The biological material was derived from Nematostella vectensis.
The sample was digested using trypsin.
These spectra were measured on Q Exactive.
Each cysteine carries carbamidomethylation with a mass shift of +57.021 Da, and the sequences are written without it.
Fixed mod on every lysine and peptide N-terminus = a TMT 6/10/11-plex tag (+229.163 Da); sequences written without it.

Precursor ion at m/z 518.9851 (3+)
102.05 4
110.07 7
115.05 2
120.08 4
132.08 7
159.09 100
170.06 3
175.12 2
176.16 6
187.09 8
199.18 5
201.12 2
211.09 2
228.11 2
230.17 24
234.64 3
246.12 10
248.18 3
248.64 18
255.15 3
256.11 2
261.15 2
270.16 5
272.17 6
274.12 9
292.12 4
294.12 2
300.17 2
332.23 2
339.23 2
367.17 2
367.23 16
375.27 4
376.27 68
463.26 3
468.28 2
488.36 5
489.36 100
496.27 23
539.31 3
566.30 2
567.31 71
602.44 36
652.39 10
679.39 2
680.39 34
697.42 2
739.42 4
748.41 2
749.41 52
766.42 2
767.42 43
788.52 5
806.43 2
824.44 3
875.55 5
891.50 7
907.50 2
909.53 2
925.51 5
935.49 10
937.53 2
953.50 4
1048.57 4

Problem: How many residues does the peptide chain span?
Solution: 9 residues in total.

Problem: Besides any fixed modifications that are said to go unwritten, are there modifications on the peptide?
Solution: The answer is no.

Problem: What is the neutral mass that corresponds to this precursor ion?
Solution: 1553.933 Da, calculated as (m/z − 1.00728) × 3.

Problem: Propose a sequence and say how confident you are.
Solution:
1. HEALSWLLK [0.99]

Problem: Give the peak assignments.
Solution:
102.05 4 imm. E
110.07 7 imm. H
115.05 2 ?
120.08 4 ?
132.08 7 ?
159.09 100 imm. W
170.06 3 ?
175.12 2 ?
176.16 6 ?
187.09 8 ?
199.18 5 ?
201.12 2 int(LS)
211.09 2 ?
228.11 2 ?
230.17 24 tag ion
234.64 3 ?
246.12 10 int(SW-CO)
248.18 3 ?
248.64 18 b(2)++
255.15 3 ?
256.11 2 int(SW-H2O)
261.15 2 ?
270.16 5 ?
272.17 6 int(WL-CO)
274.12 9 int(SW)
292.12 4 ?
294.12 2 ?
300.17 2 int(WL)
332.23 2 ?
339.23 2 a(1)
367.17 2 ?
367.23 16 b(1)
375.27 4 ?
376.27 68 y(1)
463.26 3 ?
468.28 2 a(2)
488.36 5 ?
489.36 100 y(2)
496.27 23 b(2)
539.31 3 a(3)
566.30 2 ?
567.31 71 b(3)
602.44 36 y(3)
652.39 10 a(4)
679.39 2 ?
680.39 34 b(4)
697.42 2 ?
739.42 4 a(5)
748.41 2 ?
749.41 52 b(5)-H2O
766.42 2 ?
767.42 43 b(5)
788.52 5 y(4)
806.43 2 ?
824.44 3 ?
875.55 5 y(5)
891.50 7 ?
907.50 2 ?
909.53 2 ?
925.51 5 a(6)
935.49 10 b(6)-H2O
937.53 2 ?
953.50 4 b(6)
1048.57 4 b(7)-H2O

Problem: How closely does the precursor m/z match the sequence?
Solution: m/z (calc) = 518.9851; error = 0.0 ppm.

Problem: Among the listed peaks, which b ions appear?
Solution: b1, b2, b3, b4, b5 and b6.

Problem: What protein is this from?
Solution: Xaa-Pro aminopeptidase 1 (NEMVEDRAFT_v1g173120, A7SQ75), residues 642 to 650.